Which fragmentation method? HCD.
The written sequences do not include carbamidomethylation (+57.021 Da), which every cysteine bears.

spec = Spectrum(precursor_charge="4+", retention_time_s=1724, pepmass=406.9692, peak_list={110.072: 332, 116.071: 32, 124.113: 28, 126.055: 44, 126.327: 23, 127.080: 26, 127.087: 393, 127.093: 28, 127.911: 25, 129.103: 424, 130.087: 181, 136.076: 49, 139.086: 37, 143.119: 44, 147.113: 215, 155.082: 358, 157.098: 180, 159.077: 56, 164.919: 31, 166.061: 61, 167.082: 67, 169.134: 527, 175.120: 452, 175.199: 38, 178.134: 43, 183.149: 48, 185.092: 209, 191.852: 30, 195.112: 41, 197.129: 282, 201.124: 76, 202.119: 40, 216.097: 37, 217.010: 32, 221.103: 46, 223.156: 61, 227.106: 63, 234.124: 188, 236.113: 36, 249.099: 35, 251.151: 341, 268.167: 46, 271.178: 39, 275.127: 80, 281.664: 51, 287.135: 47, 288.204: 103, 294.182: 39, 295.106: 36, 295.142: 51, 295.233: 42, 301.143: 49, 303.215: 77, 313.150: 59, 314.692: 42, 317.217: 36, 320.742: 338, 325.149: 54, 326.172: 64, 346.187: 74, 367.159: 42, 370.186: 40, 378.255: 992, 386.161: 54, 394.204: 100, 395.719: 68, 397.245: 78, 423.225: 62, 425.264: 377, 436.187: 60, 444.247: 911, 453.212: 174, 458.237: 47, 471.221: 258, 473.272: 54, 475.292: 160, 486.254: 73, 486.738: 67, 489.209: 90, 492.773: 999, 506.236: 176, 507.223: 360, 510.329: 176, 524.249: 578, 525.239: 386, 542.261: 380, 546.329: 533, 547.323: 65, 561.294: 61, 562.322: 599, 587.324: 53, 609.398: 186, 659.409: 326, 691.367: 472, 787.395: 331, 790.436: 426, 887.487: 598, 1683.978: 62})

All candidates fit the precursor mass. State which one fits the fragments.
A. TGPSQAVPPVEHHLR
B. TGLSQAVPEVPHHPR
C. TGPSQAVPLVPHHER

Answer: A

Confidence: very strong, 99%
Assigned peaks:
  110.072 H immonium
  127.087 internal GP-CO
  155.082 internal GP
  157.098 internal PS-CO
  159.077 b2
  167.082 internal PS-H2O
  169.134 internal VP-CO
  175.120 y1
  185.092 internal PS
  195.112 internal PP
  197.129 internal VP
  216.097 internal SQ
  223.156 internal HL-CO
  251.151 internal HL
  268.167 internal AVP
  271.178 y2-NH3
  275.127 internal HH
  281.664 y4++
  287.135 internal SQA
  288.204 y2
  294.182 internal VPP
  295.142 internal PSQ-H2O
  313.150 internal PSQ
  325.149 b4-H2O
  326.172 internal PVE
  346.187 y5++
  395.719 y6++
  423.225 internal PPVE
  425.264 y3
  444.247 y7++
  453.212 b5-H2O
  471.221 b5
  492.773 y8++
  524.249 b6-H2O
  542.261 b6
  562.322 y4
  691.367 y5
  790.436 y6
  887.487 y7